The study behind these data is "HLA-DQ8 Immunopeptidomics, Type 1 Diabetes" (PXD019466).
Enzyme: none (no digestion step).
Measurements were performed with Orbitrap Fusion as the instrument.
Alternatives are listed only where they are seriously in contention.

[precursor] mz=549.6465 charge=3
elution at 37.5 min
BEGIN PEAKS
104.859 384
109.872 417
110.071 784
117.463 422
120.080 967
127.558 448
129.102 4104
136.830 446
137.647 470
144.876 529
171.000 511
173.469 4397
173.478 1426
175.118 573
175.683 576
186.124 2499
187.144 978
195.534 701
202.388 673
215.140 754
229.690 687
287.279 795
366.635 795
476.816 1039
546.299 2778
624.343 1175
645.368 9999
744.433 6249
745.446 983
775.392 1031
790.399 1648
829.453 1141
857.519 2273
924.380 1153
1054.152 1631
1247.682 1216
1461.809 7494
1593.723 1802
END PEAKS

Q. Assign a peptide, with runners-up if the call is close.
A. GKTIENFLVVNKER
Confidence: 99%

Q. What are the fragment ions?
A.
120.080: immonium F
175.118: y1+
186.124: b2+
187.144: internal TI-CO
215.140: internal TI
546.299: y4+
624.343: y10++
645.368: y5+
744.433: y6+
790.399: b7+
857.519: y7+
1247.682: y10+
1461.809: y12+

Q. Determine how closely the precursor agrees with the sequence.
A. The theoretical value, m/z 549.6457, yields a relative error of +1.5 ppm.